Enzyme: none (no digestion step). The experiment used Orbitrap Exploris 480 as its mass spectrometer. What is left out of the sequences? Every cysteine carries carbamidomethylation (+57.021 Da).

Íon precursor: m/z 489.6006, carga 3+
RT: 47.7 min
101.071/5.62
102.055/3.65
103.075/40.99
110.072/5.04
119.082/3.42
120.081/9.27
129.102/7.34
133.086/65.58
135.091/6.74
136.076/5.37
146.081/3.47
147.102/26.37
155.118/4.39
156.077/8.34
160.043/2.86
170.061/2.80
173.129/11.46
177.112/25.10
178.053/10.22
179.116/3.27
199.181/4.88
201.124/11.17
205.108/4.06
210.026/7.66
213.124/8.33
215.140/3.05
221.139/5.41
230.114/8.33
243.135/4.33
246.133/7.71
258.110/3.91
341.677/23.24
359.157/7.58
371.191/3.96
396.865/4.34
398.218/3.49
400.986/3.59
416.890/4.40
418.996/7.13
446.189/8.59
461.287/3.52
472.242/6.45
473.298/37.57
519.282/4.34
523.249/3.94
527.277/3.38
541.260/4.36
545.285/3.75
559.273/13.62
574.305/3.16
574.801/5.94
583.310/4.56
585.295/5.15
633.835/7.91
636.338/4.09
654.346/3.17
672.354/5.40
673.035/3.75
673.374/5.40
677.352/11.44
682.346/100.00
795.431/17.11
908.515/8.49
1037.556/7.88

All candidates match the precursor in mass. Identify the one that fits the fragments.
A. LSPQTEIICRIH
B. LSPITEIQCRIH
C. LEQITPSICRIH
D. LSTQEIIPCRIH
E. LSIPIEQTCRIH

The answer is LSTQEIIPCRIH, option D.

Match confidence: 0.99
Peak assignments:
101.071	imm. Q
102.055	imm. E
110.072	imm. H
156.077	y1
173.129	a2
201.124	b2
215.140	internal-EI-CO
230.114	internal-TQ
243.135	internal-EI
258.110	internal-QE
341.677	y5^2
359.157	internal-TQE
371.191	internal-QEI
398.218	y6^2
446.189	internal-STQE
472.242	internal-TQEI
519.282	y8^2
527.277	internal-IPCR
541.260	b5-H2O
559.273	b5
574.305	y9-H2O^2
574.801	y9-NH3^2
583.310	y9^2
585.295	y4
633.835	y10^2
654.346	b6-H2O
672.354	b6
677.352	y11^2
682.346	y5
795.431	y6
908.515	y7
1037.556	y8